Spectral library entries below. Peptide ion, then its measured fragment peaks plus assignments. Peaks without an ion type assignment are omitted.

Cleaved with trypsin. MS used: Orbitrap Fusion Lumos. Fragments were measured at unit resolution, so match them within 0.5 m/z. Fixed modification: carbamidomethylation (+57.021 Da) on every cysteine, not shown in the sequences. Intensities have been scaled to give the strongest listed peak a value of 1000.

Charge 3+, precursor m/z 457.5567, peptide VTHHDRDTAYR
(173.17,51) "a2",(175.06,36) "y1",(418.67,127) "y10-18^3+",(424.77,601) "y10^3+",(431.27,80) "b7^2+",(440.06,158) "y7-18^2+ or y7-17^2+",
(448.65,266) "y7^2+",(451.77,130) "prec-18^3+",(510.29,76) "y4",(517.40,1000) "y8^2+ or b9^2+",(585.99,771) "y9^2+",(590.31,32) "b5",
(625.27,42) "y5",(636.48,541) "y10^2+",(781.44,32) "y6"
Chance of being right: 99%

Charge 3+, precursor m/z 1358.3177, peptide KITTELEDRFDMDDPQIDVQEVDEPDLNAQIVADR
(361.21,57) "y3",(460.29,72) "y4",(573.39,80) "y5 or b5",(701.44,67) "y6",(772.49,83) "y7",(855.47,97) "b14^2+",
(886.51,113) "y8",(930.57,50) "b8",(959.18,84) "b16-18^2+",(968.22,258) "b16^2+",(999.65,280) "y9",(1024.62,222) "b17^2+",
(1073.33,81) "b18-18^2+",(1082.33,350) "b18^2+",(1086.67,48) "b9",(1114.63,81) "y10",(1122.71,66) "b19-18^2+",(1131.84,130) "b19^2+",
(1186.66,59) "b20-18^2+",(1195.90,116) "b20^2+",(1211.69,1000) "y11",(1233.61,45) "b10",(1260.31,115) "b21^2+",(1322.74,127) "y12-18",
(1340.74,418) "y12",(1348.72,190) "b11",(1431.93,71) "b24^2+",(1438.81,53) "y13-17",(1455.79,607) "y13",(1479.79,67) "b12",
(1554.82,328) "y14",(1594.80,209) "b13",(1665.79,97) "y15-18",(1683.91,276) "y15",(1692.75,130) "b14-17",(1709.78,857) "b14",
(1794.90,152) "y16-17",(1806.91,68) "b15",(1811.92,201) "y16",(1910.97,143) "y17",(1934.96,71) "b16"
Chance of being right: 99%

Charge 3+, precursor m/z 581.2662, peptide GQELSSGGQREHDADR
(169.04,38) "b2-17",(175.20,21) "y1",(186.19,92) "b2",(298.12,38) "b3-17",(315.14,72) "b3",(361.20,44) "y3",
(428.24,13) "b4",(513.79,50) "y8^2+",(542.48,21) "y9^2+",(570.88,122) "y10^2+",(614.51,203) "y11^2+",(658.03,703) "y12^2+",
(714.57,507) "y13^2+",(770.09,135) "y14-18^2+",(779.12,1000) "y14^2+",(1140.49,22) "y10"
Chance of being right: 99%

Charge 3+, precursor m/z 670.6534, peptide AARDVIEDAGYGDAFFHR
(175.16,47) "y1",(312.31,59) "y2",(339.36,55) "y5^2+",(425.46,97) "y7^2+",(435.90,163) "b8^2+",(459.31,140) "y3",
(471.38,59) "b9^2+",(506.68,99) "y8^2+",(513.41,120) "b5",(535.52,138) "y9^2+",(606.38,196) "y4",(626.45,244) "b6",
(628.42,104) "y11^2+",(658.42,47) "b13-18^2+",(664.79,90) "prec-18^3+",(677.39,310) "y5",(755.46,173) "b7",(775.44,56) "y6-17",
(792.42,228) "y6",(832.44,74) "y7-17",(849.49,939) "y7",(856.51,202) "y15^2+",(870.48,533) "b8",(918.60,59) "b17^2+",
(941.53,206) "b9",(980.57,75) "b10-18",(998.51,1000) "b10",(1012.50,257) "y8",(1069.51,421) "y9",(1140.51,90) "y10",
(1161.60,86) "b11",(1255.62,95) "y11",(1333.63,76) "b13",(1404.71,60) "b14"
Chance of being right: 99%

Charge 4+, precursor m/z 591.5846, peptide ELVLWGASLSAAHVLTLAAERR
(159.28,43) "immonium W",(215.34,75) "a2",(243.28,93) "b2",(324.33,55) "b3-18",(342.32,75) "b3",(437.37,41) "b4-18",
(455.39,22) "b4",(532.67,131) "y15^3+",(575.38,231) "y17^3+",(583.47,82) "y10^2+",(619.15,124) "y11^2+",(623.46,41) "b5-18",
(637.49,149) "y18^3+",(654.65,196) "y12^2+",(697.99,367) "y13^2+",(754.72,258) "y14^2+",(798.29,497) "y15^2+",(833.74,239) "y16^2+",
(862.27,1000) "y17^2+",(955.28,206) "y18^2+"
Chance of being right: 99%